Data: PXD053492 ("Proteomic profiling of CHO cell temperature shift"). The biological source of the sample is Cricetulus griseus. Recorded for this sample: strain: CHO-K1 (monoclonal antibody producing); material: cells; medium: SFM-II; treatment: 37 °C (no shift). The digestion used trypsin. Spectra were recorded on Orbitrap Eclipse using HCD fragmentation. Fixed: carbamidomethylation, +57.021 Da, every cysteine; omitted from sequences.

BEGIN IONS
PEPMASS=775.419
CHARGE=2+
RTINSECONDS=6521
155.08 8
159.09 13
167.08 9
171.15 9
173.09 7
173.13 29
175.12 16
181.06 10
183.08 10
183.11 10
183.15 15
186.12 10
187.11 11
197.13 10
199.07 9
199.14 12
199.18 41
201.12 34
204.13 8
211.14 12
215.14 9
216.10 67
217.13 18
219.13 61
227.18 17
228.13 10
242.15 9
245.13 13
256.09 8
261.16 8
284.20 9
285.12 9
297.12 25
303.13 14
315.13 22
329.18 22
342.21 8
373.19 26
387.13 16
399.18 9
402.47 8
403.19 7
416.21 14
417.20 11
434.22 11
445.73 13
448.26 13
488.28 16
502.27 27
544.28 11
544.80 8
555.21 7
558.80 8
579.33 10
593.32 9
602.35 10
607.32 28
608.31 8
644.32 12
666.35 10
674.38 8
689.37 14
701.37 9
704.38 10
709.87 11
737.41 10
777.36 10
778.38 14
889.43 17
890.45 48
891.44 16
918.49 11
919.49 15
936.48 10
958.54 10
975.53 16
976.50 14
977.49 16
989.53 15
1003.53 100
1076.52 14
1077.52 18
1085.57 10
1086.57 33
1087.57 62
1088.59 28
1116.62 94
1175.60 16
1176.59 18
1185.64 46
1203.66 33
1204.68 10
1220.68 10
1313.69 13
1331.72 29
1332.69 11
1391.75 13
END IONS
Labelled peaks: 219.13 y2 +SL | 434.22 y4 +SQ | 227.18 b2 +LL | 607.32 b5 +QDH | 704.38 b6 +P | 890.45 b7 +W | 445.73 b7^2 | 1003.53 b8 +L | 502.27 b8^2 | 1116.62 b9 +L | 558.80 b9^2 | 1203.66 b10 +S | 1331.72 b11 +Q | 666.35 b11^2 | 709.87 b12^2 +S | 201.12 y2-H2O | 329.18 y3-H2O | 416.21 y4-H2O | 417.20 y4-NH3 | 1185.64 b10-H2O | 593.32 b10-H2O^2 | 1313.69 b11-H2O | 701.37 b12-NH3^2 | 199.18 a2 | 579.33 a5 | 975.53 a8 | 216.10 int SQ | 242.15 int LQ | 285.12 int SQS-H2O | 303.13 int SQS | 159.09 imm(W)
Proposed peptides:
- LLQDHPWLLSQSL	0.99
Modifications: none
Formula: C72H112N18O20
Calculated mass: 1548.8300 Da
Share of listed intensity explained: 48%
Bonds covered: 9 of 12
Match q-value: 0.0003
Precursor neutral mass: 1548.823 Da
Termini: one end was not made by the enzyme
Order not shown by the fragments: Q3-H5